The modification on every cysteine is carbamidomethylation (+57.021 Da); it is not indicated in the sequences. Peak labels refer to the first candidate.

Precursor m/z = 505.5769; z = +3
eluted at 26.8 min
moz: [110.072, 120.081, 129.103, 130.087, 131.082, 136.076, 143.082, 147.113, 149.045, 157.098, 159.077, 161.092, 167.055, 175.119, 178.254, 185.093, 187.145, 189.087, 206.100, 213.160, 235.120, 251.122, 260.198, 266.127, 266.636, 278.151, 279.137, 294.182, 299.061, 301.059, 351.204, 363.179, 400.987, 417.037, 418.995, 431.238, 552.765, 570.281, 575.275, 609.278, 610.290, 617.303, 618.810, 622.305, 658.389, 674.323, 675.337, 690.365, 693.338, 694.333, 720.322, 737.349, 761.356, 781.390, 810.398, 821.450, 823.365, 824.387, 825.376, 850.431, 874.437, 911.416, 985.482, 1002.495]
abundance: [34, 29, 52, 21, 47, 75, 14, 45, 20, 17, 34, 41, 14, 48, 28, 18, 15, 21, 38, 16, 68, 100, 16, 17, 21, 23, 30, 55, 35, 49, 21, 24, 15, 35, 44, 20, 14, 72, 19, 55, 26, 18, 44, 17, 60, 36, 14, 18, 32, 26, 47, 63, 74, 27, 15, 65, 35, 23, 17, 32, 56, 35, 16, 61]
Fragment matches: 175.12: y_1; 431.24: y_3; 617.30: y_5; 674.32: y_6; 761.36: y_7; 874.44: y_8; 1002.50: y_9; 570.28: y_10^2; 618.81: y_11^2; 985.48: y_9-NH3; 610.29: y_11-NH3^2; 737.35: b_6-NH3; 824.39: b_7-NH3; 251.12: a_2; 363.18: internal PHQ; 110.07: imm(H); 120.08: imm(F)
Ranked matches: {"MFPHQLSGGEQQR": "99%"}
Formula: C64H99N21O20S; Mass error: -0.5 ppm; Observed mass: 1513.709 Da; Order not shown by the fragments: M1-F2, G9-E10

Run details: The biological material was derived from Moorella thermoacetica ATCC 39073. The sample: strain: ATCC 39073. Digestion was done with trypsin. Instrument: Orbitrap Fusion Lumos; fragmentation: HCD.